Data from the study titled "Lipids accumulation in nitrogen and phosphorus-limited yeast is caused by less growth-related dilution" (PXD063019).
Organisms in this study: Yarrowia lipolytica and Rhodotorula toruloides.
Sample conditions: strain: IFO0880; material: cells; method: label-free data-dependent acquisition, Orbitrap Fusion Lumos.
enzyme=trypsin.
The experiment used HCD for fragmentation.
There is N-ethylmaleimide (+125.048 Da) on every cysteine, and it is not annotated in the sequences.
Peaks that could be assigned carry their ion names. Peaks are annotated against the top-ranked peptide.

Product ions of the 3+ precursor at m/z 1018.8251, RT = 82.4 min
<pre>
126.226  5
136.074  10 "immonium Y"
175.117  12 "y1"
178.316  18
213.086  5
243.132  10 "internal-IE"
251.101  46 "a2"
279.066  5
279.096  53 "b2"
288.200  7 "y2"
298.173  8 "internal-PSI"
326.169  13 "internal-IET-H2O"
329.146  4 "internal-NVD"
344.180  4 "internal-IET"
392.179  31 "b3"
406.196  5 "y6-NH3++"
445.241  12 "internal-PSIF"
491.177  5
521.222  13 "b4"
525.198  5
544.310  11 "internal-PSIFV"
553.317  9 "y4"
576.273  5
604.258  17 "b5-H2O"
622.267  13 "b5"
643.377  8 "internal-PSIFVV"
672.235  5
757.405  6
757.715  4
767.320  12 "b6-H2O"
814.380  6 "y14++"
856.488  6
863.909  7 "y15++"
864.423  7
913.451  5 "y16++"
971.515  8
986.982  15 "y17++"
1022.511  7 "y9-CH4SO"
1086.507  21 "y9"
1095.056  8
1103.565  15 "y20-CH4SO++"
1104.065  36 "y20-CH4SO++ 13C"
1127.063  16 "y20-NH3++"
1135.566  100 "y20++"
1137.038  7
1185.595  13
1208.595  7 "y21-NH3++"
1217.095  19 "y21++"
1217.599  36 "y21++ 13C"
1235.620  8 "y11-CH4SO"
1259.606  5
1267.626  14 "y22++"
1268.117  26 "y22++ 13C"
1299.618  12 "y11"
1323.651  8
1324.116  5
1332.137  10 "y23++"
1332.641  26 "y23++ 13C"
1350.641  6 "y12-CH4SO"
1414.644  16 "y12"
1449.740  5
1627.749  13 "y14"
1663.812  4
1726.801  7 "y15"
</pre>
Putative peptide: DYIETYPSIFVVNVDNVGSNQM[Oxidation]HQIR [99%]
Modifications: oxidation on M22
Molecular formula: C134H204N36O44S
Mass error: -0.6 ppm
Explained intensity: 84%
Bonds covered: 15 of 25
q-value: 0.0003
Measured neutral mass: 3053.453 Da
Residues whose order the peaks leave open: D1-Y2, P7-I9, N13-V14, N16-V17, G18-M22, H23-Q24